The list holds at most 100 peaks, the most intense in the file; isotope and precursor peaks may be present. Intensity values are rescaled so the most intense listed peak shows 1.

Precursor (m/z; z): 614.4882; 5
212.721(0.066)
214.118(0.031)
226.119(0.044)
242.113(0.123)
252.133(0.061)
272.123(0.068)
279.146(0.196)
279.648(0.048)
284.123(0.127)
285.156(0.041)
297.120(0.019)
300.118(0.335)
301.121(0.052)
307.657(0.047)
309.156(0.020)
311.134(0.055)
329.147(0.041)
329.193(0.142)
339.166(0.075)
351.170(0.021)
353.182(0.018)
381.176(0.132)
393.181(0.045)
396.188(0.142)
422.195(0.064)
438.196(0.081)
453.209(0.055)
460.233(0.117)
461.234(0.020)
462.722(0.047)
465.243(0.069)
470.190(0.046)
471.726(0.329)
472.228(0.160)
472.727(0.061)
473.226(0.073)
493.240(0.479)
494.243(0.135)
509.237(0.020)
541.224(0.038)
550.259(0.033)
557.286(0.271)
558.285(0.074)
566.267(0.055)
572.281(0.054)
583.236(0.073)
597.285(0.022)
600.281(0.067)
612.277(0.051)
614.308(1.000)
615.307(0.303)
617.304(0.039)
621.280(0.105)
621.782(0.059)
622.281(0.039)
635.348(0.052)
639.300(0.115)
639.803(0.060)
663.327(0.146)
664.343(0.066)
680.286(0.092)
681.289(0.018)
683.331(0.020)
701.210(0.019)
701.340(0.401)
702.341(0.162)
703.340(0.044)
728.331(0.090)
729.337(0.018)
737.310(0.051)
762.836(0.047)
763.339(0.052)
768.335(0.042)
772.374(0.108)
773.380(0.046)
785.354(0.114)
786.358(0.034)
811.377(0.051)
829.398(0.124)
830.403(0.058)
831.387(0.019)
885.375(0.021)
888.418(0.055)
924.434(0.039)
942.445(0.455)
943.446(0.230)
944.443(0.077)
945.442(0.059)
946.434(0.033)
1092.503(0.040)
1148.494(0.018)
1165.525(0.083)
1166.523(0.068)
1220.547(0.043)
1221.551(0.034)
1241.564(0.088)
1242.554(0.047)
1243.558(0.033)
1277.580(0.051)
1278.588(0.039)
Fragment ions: internal PP(ox)GAPG at 493.240 | y10+ at 942.445 | y7+ at 701.340 | internal GEP(ox) at 300.118 | y10++ at 471.726 | y5+ at 557.286 | y10+ iso1 at 943.446 | y5++ at 279.146 | y7+ iso1 at 702.341 | y10++ iso1 at 472.228 | y3+ at 329.193 | internal P(ox)GAPG at 396.188 | internal PP(ox)GAPG iso1 at 494.243 | internal P(ox)GPP(ox) at 381.176 | internal PGE at 284.123 | y9+ at 829.398 | internal P(ox)GA at 242.113 | y4+ at 460.233 | y8+ at 772.374 | y13++ at 621.280 | y13+ at 1241.564 | internal P(ox)GPP(ox)G at 438.196 | y10+ iso2 at 944.443 | internal PP(ox)GA at 339.166 | y5+ iso1 at 558.285 | internal PGEP(ox)GE at 583.236 | y10++ iso3 at 473.226 | internal PGP at 252.133 | y10++ iso2 at 472.727 | y13++ iso1 at 621.782 | y10+ iso3 at 945.442 | y9+ iso1 at 830.403 | internal GEP(ox) iso1 at 301.121 | y16++ iso1 at 763.339 | y13-H2O++ at 612.277 | y17++ at 811.377 | y5++ iso1 at 279.648 | y6++ at 307.657 | y10-H2O++ at 462.722 | y16++ at 762.836 | y8+ iso1 at 773.380 | internal P(ox)GEP(ox)G at 470.190 | internal GAP at 226.119 | y7+ iso2 at 703.340 | internal P(ox)GAS at 329.147 | y10-H2O+ at 924.434 | y13++ iso2 at 622.281 | internal P(ox)GEP(ox)GA at 541.224 | y6-NH3+ at 597.285 | y7++ at 351.170 | internal GPPG at 309.156 | y4+ iso1 at 461.234 | internal P(ox)GPP(ox)GA at 509.237 | y7-H2O+ at 683.331
ID: GLP(ox)GPP(ox)GAPGPQGFQGPPGEP(ox)GEP(ox)GASGPMGPR
Chance of being right: 15%
Runners-up: GLPGPP(ox)GAP(ox)GPQGFQGPPGEP(ox)GEP(ox)GASGPMGPR (confidence 15%)

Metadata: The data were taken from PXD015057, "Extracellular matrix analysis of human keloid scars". The sample analysed here came from Homo sapiens. Recorded for this sample: material: dermis (de-epithelialized skin); extract: 4 M guanidine hydrochloride (integral ECM fraction). Protease: trypsin. The instrument in this experiment was Q Exactive.